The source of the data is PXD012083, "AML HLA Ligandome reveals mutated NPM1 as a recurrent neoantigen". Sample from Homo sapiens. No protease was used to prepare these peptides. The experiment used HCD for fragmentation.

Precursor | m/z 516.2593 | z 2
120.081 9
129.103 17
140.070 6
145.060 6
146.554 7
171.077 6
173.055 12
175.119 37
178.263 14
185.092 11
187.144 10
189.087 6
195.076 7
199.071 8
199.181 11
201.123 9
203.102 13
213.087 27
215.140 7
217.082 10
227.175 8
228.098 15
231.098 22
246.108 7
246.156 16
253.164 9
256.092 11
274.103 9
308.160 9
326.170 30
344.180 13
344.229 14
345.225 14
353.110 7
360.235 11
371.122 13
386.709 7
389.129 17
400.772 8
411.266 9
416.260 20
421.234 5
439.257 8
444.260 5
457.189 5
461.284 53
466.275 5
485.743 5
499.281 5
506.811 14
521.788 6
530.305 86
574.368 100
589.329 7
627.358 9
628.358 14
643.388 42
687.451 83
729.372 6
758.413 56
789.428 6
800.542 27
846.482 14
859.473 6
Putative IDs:
1) DGTDINAVAR (prob. 99%)
Monoisotopic mass: 1030.5043 Da
Mass error: -0.3 ppm
Share of listed intensity explained: 33%
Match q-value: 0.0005
Source protein: Echinoderm microtubule-associated protein-like 2 (EML2, O95834)
Protein positions: 572-581
Taxon: Homo sapiens
Residues the ladder does not order: D1-G2
Ion assignments:
120.081 9 n/a
129.103 17 n/a
140.070 6 n/a
145.060 6 a2
146.554 7 n/a
171.077 6 n/a
173.055 12 b2
175.119 37 y1
178.263 14 n/a
185.092 11 n/a
187.144 10 n/a
189.087 6 n/a
195.076 7 n/a
199.071 8 n/a
199.181 11 n/a
201.123 9 n/a
203.102 13 n/a
213.087 27 n/a
215.140 7 n/a
217.082 10 n/a
227.175 8 n/a
228.098 15 n/a
231.098 22 n/a
246.108 7 a3
246.156 16 y2
253.164 9 n/a
256.092 11 b3-H2O
274.103 9 b3
308.160 9 n/a
326.170 30 n/a
344.180 13 n/a
344.229 14 n/a
345.225 14 y3
353.110 7 n/a
360.235 11 n/a
371.122 13 b4-H2O
386.709 7 n/a
389.129 17 b4
400.772 8 n/a
411.266 9 n/a
416.260 20 y4
421.234 5 y8-H2O²⁺
439.257 8 n/a
444.260 5 n/a
457.189 5 n/a
461.284 53 n/a
466.275 5 n/a
485.743 5 n/a
499.281 5 n/a
506.811 14 n/a
521.788 6 n/a
530.305 86 y5
574.368 100 n/a
589.329 7 n/a
627.358 9 n/a
628.358 14 n/a
643.388 42 y6
687.451 83 n/a
729.372 6 n/a
758.413 56 y7
789.428 6 n/a
800.542 27 n/a
846.482 14 n/a
859.473 6 n/a
Probably co-isolated: ETIIITGKR (2+), giving 231.098 is b2, 344.180 is b3, 360.235 is y3, 461.284 is y4, 574.368 is y5, 687.451 is y6